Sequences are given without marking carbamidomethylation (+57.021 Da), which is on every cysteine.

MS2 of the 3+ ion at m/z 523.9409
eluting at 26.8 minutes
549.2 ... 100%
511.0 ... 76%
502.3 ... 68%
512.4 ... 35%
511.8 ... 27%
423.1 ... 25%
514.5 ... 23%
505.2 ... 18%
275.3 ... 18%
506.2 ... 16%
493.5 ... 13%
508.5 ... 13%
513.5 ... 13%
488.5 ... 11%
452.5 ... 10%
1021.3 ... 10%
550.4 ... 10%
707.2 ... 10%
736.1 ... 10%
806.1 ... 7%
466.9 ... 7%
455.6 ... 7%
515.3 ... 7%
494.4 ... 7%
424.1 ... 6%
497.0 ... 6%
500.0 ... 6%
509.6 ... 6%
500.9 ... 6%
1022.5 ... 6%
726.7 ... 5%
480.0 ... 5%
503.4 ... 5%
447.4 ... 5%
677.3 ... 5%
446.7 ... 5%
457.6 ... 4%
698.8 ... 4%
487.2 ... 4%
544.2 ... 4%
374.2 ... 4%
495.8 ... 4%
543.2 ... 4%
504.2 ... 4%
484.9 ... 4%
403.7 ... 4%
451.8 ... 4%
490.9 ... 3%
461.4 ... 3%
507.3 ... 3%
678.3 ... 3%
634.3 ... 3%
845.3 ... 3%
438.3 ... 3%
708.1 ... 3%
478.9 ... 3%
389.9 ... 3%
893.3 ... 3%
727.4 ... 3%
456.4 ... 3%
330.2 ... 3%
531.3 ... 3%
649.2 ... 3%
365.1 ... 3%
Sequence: VGGAEHSPASQPSLAR[+6.0201]
Match probability: 0.99
Modified residues: a heavy SILAC label on R16
Formula: C59[13C]6H106N22O23
Mass error: +0.4 ppm
Share of listed intensity explained: 48%
Cleavages seen: 7 of 15
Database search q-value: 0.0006
Protein: Lipase maturation factor 1 (Lmf1, Q3U3R4)
Residues: 20-35
Organism: Mus musculus
Observed mass: 1568.801 Da
Annotation:
  275.3 y5²⁺
  365.1 y3
  403.7 b9²⁺
  466.9 y9²⁺
  502.3 b11-H2O²⁺
  511.0 b11²⁺
  549.2 y5
  550.4 y5 iso1
  677.3 y6
  707.2 y14²⁺
  736.1 y15²⁺
  806.1 b9
  893.3 b10
  1021.3 b11
  1022.5 b11 iso1

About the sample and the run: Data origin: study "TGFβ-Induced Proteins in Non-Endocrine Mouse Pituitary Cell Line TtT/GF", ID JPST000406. The sample analysed here came from Mus musculus. The sample: strain: TtT/GF; material: cultured cells; silac mix: vehicle (light) and TGFβ (heavy); fraction: fraction 16. Proteolytic enzyme: trypsin. Acquisition instrument: LTQ Orbitrap. Low-resolution MS/MS; allow 0.5 m/z on fragment masses.